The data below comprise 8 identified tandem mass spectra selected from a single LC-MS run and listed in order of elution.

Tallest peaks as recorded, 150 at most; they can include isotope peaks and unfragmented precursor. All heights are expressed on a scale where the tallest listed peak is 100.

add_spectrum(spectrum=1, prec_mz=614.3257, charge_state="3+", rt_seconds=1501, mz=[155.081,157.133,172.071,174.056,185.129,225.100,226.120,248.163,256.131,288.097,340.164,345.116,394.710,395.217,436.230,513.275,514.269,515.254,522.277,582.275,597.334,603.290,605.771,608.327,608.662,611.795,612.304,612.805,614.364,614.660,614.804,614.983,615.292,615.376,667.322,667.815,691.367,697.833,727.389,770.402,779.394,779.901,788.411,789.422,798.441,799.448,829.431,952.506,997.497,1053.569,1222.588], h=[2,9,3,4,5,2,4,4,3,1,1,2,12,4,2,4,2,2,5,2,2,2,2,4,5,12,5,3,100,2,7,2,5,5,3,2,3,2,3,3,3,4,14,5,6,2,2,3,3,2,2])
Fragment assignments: 248.163 [y2], 691.367 [y6], 788.411 [y7], 394.710 [y7^2], 522.277 [y10^2], 779.394 [y14^2], 185.129 [b2], 798.441 [b7], 952.506 [b9], 1053.569 [b10], 770.402 [y7-18], 436.230 [y8-18^2], 513.275 [y10-18^2], 157.133 [a2], 608.327 [parent-18^3], 155.081 [int. PG], 256.131 [int. PGT], 608.662 [parent-18^3 isotope], 779.901 [y14^2 isotope], 799.448 [b7 isotope]
Best hit: AIVKQEEPGTPGKEETK, 90%
Cleavages seen: 7 of 16
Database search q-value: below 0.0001

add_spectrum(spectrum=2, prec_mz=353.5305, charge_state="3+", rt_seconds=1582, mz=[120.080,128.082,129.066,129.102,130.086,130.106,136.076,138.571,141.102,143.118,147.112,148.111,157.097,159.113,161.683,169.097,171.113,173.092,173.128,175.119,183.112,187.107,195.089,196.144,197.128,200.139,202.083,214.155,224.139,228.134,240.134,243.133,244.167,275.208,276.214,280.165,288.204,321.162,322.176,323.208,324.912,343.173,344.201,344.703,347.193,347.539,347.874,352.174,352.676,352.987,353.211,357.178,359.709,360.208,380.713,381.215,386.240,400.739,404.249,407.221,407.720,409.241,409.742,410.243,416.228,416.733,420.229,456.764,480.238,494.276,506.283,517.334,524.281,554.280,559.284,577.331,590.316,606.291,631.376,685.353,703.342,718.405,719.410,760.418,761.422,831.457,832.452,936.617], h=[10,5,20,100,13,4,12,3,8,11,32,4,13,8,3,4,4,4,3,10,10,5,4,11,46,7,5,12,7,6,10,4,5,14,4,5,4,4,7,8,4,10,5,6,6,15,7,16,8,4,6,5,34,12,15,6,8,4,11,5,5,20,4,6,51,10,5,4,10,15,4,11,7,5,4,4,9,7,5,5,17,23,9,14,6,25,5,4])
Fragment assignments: 147.112 [y1], 347.193 [y3], 590.316 [y5], 760.418 [y7], 380.713 [y7^2], 831.457 [y8], 416.228 [y8^2], 494.276 [y10^2], 129.066 [b2], 228.134 [b3], 129.102 [y1-18], 130.086 [y1-17], 407.221 [y8-18^2], 407.720 [y8-17^2], 456.764 [y9-18^2], 200.139 [a3], 357.178 [int. AGLD], 130.106 [y1-18 isotope], 381.215 [y7^2 isotope], 416.733 [y8^2 isotope], 761.422 [y7 isotope]
Best hit: AGVAGLDKAEK, 99%
Cleavages seen: 7 of 10
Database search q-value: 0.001

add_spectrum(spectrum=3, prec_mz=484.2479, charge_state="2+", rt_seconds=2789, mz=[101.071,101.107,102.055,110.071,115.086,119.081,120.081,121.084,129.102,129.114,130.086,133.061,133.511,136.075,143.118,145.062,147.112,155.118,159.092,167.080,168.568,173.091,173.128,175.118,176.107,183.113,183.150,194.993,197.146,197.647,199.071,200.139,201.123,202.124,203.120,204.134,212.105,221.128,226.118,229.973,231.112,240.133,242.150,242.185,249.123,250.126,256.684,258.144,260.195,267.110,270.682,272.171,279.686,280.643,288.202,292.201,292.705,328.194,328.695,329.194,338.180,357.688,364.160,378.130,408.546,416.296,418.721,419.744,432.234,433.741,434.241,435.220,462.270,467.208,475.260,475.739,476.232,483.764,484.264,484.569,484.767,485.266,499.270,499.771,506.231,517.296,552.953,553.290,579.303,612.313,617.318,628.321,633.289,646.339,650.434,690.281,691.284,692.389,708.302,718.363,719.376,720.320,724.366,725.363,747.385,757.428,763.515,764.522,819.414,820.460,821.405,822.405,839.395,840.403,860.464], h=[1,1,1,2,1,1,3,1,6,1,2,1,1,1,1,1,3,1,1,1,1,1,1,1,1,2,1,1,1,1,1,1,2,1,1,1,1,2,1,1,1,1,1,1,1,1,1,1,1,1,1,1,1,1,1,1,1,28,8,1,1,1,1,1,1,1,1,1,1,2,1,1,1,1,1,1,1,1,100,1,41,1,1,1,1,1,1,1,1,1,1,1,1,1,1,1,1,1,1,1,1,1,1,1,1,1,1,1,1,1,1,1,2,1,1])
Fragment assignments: 147.112 [y1], 260.195 [y2], 462.270 [y4], 724.366 [y6], 839.395 [y7], 708.302 [b6], 129.102 [y1-18], 130.086 [y1-17], 242.185 [y2-18], 280.643 [y5-17^2], 226.118 [b2-18], 690.281 [b6-18], 101.107 [a1], 475.739 [parent-17^2], 120.081 [immonium F], 121.084 [immonium F isotope], 691.284 [b6-18 isotope], 725.363 [y6 isotope], 840.403 [y7 isotope]
Best hit: KDFDMALK, 99%
Cleavages seen: 5 of 7
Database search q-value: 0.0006
Probable second peptide in the scan: EVPEHITEEQLK (3+, m/z 484.58): 517.296 [y4], 646.339 [y5], 747.385 [y6], 860.464 [y7]

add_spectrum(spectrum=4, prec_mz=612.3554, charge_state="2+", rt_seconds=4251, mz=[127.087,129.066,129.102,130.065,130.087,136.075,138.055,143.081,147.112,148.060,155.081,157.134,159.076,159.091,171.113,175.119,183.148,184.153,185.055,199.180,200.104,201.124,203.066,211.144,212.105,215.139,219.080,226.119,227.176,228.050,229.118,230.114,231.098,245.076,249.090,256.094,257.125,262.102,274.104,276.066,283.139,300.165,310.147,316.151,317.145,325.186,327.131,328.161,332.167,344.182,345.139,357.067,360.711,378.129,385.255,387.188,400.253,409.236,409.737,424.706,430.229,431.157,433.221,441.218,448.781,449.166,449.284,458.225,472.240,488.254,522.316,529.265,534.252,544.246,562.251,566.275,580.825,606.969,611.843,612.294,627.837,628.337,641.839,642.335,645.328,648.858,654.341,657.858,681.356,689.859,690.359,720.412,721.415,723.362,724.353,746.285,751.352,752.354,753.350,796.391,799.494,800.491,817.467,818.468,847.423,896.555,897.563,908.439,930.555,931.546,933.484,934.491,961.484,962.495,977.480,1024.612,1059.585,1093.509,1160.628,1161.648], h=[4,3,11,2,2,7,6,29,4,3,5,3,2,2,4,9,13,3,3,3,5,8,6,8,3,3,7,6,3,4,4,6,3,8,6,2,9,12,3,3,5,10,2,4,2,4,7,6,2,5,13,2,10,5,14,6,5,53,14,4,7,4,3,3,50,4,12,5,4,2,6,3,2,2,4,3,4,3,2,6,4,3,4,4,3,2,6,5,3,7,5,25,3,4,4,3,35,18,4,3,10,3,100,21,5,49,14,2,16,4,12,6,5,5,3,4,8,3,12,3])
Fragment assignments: 175.119 [y1], 799.494 [y7], 400.253 [y7^2], 896.555 [y8], 448.781 [y8^2], 1024.612 [y10], 129.066 [b2], 200.104 [b3], 257.125 [b4], 328.161 [b5], 310.147 [b5-18], 300.165 [a5], 449.284 [y8^2 isotope], 800.491 [y7 isotope], 897.563 [y8 isotope]
Best hit: GAAGAPPTVTLLR, 98%
Cleavages seen: 6 of 12
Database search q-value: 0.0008
Probable second peptide in the scan: AASDIAM(+15.99)TELPPTHPIR (3+, m/z 612.65): 143.081 [b2], 230.114 [b3], 345.139 [b4], 385.255 [y3], 458.225 [b5], 522.316 [y4], 720.412 [y6], 817.467 [y7], 930.555 [y8]

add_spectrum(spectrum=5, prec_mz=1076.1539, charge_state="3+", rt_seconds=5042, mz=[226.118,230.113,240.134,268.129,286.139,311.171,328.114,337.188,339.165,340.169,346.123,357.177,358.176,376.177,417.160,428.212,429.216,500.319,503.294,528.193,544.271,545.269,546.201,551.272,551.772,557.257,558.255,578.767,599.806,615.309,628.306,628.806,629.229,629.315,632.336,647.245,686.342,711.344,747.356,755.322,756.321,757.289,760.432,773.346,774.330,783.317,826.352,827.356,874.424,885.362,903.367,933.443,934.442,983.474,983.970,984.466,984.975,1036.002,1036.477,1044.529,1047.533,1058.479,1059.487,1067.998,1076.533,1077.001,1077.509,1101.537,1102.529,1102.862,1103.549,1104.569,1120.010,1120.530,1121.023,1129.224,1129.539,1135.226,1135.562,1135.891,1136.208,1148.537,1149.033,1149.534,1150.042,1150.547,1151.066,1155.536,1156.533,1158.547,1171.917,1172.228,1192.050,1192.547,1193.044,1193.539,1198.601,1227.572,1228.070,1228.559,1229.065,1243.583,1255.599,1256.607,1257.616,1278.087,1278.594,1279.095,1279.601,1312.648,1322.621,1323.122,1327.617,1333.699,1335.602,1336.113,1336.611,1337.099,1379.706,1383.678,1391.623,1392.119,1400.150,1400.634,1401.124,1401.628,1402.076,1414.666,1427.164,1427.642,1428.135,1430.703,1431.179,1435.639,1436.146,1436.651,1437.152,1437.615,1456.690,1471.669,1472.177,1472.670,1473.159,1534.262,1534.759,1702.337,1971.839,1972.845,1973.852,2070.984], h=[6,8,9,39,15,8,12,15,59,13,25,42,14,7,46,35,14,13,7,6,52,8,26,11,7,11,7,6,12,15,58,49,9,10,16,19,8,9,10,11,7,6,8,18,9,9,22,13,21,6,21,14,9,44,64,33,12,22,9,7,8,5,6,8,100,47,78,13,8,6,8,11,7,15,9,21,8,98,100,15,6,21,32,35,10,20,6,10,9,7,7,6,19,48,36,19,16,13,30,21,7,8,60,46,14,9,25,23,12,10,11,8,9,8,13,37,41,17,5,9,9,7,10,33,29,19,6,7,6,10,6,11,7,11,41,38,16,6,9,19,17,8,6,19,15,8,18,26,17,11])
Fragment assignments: 503.294 [y4], 632.336 [y5], 747.356 [y6], 933.443 [y7], 1101.537 [y9], 551.272 [y9^2], 1158.547 [y10], 1255.599 [y11], 628.306 [y11^2], 1383.678 [y13], 983.474 [y18^2], 1120.010 [y21^2], 1148.537 [y22^2], 1192.050 [y23^2], 1227.572 [y24^2], 1278.087 [y25^2], 1335.602 [y26^2], 1400.150 [y27^2], 1435.639 [y28^2], 286.139 [b3], 357.177 [b4], 428.212 [b5], 557.257 [b6], 773.346 [b8], 1971.839 [b21], 615.309 [y5-17], 1067.998 [y20-17^2], 1391.623 [y27-17^2], 268.129 [b3-18], 339.165 [b4-18], 755.322 [b8-18], 826.352 [b9-18], 226.118 [int. GAP], 328.114 [int. EDT-18], 346.123 [int. EDT], 417.160 [int. AEDT], 340.169 [b4-18 isotope], 358.176 [b4 isotope], 429.216 [b5 isotope], 551.772 [y9^2 isotope], 628.806 [y11^2 isotope], 756.321 [b8-18 isotope], 827.356 [b9-18 isotope], 934.442 [y7 isotope], 983.970 [y18^2 isotope], 984.466 [y18^2 2nd isotope], 984.975 [y18^2 3rd isotope], 1149.033 [y22^2 isotope], 1149.534 [y22^2 2nd isotope], 1150.042 [y22^2 3rd isotope], 1192.547 [y23^2 isotope], 1193.044 [y23^2 2nd isotope], 1193.539 [y23^2 3rd isotope], 1228.070 [y24^2 isotope], 1256.607 [y11 isotope], 1257.616 [y11 2nd isotope], 1278.594 [y25^2 isotope], 1279.095 [y25^2 2nd isotope], 1279.601 [y25^2 3rd isotope], 1336.113 [y26^2 isotope], 1336.611 [y26^2 2nd isotope], 1392.119 [y27-17^2 isotope], 1972.845 [b21 isotope], 1973.852 [b21 2nd isotope]
Best hit: (+42.01)-AATAAEDTASGSGEPREEAGAPGPAWDESQLR, 99%
Cleavages seen: 18 of 31
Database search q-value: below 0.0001
Protein: Hypoxia-inducible factor 1-alpha inhibitor (A0A8C2MPU8)

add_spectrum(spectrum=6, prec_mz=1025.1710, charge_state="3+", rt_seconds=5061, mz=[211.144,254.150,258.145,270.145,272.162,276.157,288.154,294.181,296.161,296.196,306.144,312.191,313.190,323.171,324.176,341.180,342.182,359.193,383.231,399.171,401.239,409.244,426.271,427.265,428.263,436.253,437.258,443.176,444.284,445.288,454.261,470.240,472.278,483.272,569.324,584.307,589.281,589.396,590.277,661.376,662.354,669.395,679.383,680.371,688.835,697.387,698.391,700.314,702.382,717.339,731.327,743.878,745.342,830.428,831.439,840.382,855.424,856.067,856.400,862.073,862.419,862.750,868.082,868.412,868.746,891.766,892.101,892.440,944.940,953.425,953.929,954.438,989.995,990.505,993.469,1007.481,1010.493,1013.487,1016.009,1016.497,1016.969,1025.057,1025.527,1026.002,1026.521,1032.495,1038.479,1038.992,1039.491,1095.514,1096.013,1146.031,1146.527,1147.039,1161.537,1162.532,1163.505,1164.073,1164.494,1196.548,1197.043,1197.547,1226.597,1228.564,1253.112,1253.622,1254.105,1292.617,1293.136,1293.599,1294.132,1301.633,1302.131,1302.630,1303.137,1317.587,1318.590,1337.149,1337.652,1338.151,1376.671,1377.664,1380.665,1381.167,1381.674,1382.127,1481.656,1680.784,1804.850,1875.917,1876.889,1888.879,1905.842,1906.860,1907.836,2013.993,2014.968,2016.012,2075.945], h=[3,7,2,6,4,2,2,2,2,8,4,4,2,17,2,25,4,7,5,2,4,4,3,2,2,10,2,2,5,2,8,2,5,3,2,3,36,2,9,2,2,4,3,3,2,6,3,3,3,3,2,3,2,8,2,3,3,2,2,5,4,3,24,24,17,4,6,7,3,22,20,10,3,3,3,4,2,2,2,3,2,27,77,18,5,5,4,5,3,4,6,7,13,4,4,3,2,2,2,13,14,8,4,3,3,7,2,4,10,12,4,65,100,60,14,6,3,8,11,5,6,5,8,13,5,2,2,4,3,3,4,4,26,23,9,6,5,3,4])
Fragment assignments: 276.157 [y2], 589.281 [y5], 717.339 [y6], 830.428 [y7], 1032.495 [y9], 1161.537 [y10], 1376.671 [y12], 688.835 [y12^2], 840.382 [y15^2], 1905.842 [y17], 953.425 [y17^2], 2075.945 [y19], 1038.479 [y19^2], 1095.514 [y20^2], 1146.031 [y21^2], 1196.548 [y22^2], 1253.112 [y23^2], 1301.633 [y24^2], 1337.149 [y25^2], 1380.665 [y26^2], 401.239 [b4], 472.278 [b5], 569.324 [b6], 258.145 [y2-18], 700.314 [y6-17], 1292.617 [y24-18^2], 1293.136 [y24-17^2], 296.196 [b3-18], 383.231 [b4-18], 454.261 [b5-18], 444.284 [a5], 211.144 [int. PL], 254.150 [int. LSA-18], 270.145 [int. SLS-18], 272.162 [int. LSA], 288.154 [int. SLS], 294.181 [int. PLT-18], 312.191 [int. PLT], 359.193 [int. SLSA], 443.176 [int. PSEE], 584.307 [int. PLTTNG], 445.288 [a5 isotope], 953.929 [y17^2 isotope], 954.438 [y17^2 2nd isotope], 1096.013 [y20^2 isotope], 1146.527 [y21^2 isotope], 1162.532 [y10 isotope], 1197.043 [y22^2 isotope], 1197.547 [y22^2 2nd isotope], 1253.622 [y23^2 isotope], 1302.131 [y24^2 isotope], 1302.630 [y24^2 2nd isotope], 1303.137 [y24^2 3rd isotope], 1337.652 [y25^2 isotope], 1338.151 [y25^2 2nd isotope], 1377.664 [y12 isotope], 1381.167 [y26^2 isotope], 1381.674 [y26^2 2nd isotope], 1906.860 [y17 isotope]
Best hit: LSLSAPLTTNGLPESTDSKESDLQPSEEK, 99%
Cleavages seen: 17 of 28
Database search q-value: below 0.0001

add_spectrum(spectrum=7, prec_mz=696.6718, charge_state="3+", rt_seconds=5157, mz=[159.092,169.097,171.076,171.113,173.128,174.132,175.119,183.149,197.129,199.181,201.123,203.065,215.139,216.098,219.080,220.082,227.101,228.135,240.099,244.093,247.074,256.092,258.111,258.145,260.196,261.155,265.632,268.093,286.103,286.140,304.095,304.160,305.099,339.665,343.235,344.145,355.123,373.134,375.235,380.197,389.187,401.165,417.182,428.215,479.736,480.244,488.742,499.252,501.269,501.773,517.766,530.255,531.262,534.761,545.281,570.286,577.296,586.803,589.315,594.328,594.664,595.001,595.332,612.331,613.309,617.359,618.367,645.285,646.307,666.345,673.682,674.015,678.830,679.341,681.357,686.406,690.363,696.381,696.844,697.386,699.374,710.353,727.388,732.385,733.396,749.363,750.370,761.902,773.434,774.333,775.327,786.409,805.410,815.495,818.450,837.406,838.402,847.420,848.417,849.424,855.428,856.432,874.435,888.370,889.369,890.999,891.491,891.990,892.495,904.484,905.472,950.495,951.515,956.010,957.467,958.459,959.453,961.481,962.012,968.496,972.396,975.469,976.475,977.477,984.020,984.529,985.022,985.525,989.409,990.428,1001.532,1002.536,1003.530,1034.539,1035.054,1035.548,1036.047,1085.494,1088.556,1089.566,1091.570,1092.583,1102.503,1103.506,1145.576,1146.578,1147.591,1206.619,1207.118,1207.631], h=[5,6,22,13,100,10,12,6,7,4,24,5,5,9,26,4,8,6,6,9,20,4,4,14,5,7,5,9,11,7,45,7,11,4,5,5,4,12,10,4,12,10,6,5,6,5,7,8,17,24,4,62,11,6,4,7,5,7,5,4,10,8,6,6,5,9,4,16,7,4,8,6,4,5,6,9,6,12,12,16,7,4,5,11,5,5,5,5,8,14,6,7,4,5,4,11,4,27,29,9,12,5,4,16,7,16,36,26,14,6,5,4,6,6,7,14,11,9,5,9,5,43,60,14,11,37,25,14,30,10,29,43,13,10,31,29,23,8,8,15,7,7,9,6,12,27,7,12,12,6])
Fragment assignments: 175.119 [y1], 304.160 [y2], 530.255 [y4], 265.632 [y4^2], 645.285 [y5], 774.333 [y6], 888.370 [y7], 989.409 [y8], 1102.503 [y9], 499.252 [b5], 612.331 [b6], 699.374 [b7], 786.409 [b8], 972.396 [y8-17], 1085.494 [y9-17], 594.328 [b6-18], 681.357 [b7-18], 855.428 [b9-18], 968.496 [b10-18], 531.262 [y4 isotope], 856.432 [b9-18 isotope], 889.369 [y7 isotope], 1103.506 [y9 isotope]
Best hit: AAVQELSSSILTNEDPEER, 99%
Cleavages seen: 12 of 18
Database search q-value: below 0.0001
Protein: Presenilin (Psen1, G3HNF2)
Probable second peptide in the scan: DMGIQDDELSLR (2+, m/z 696.32): 247.074 [b2], 304.095 [b3], 375.235 [y3], 417.182 [b4], 617.359 [y5], 732.385 [y6], 847.420 [y7], 975.469 [y8], 1088.556 [y9], 1145.576 [y10]

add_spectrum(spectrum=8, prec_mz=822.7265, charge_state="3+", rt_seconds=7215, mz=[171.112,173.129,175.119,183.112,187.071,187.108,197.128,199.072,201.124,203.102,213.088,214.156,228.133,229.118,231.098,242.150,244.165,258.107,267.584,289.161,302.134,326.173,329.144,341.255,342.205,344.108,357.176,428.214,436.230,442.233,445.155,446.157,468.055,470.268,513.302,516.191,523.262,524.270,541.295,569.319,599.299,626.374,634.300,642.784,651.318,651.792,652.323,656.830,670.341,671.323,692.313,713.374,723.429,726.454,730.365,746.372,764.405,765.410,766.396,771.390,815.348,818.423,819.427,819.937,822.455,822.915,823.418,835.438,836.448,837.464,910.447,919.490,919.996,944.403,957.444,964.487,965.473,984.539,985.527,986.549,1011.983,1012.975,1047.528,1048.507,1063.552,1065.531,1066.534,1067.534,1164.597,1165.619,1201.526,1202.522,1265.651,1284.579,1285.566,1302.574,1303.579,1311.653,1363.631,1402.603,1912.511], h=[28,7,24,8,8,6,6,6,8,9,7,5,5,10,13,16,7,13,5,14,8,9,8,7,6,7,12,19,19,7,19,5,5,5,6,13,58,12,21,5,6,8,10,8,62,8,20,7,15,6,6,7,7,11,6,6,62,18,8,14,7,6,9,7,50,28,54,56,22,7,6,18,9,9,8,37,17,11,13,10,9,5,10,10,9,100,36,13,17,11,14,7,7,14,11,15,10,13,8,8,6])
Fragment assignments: 175.119 [y1], 289.161 [y2], 436.230 [y3], 523.262 [y4], 651.318 [y5], 764.405 [y6], 835.438 [y7], 964.487 [y8], 1065.531 [y9], 1164.597 [y10], 1265.651 [y11], 171.112 [b2], 242.150 [b3], 357.176 [b4], 428.214 [b5], 541.295 [b6], 670.341 [b7], 771.390 [b8], 957.444 [b10], 1201.526 [b12], 1302.574 [b13], 634.300 [y5-17], 818.423 [y7-17], 1047.528 [y9-18], 1048.507 [y9-17], 1363.631 [y12-17], 214.156 [a3], 513.302 [a6], 173.129 [int. TV-28], 183.112 [int. TV-18], 187.071 [int. AD], 201.124 [int. TV], 203.102 [int. ET-28], 213.088 [int. ET-18], 231.098 [int. ET], 258.107 [int. ADA], 302.134 [int. TEA], 524.270 [y4 isotope], 652.323 [y5 isotope], 765.410 [y6 isotope], 836.448 [y7 isotope], 1066.534 [y9 isotope], 1067.534 [y9 2nd isotope], 1202.522 [b12 isotope], 1303.579 [b13 isotope]
Best hit: AVADALETGEEDTVTEALQSFNR, 99%
Cleavages seen: 19 of 22
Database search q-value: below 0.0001

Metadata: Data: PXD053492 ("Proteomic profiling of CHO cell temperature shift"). The sample analysed here came from Cricetulus griseus. Recorded for this sample: strain: CHO-K1 (monoclonal antibody producing); material: cells; medium: SFM-II; treatment: 37 °C (no shift). enzyme=trypsin. Tandem mass spectra were obtained on Orbitrap Eclipse by means of HCD fragmentation.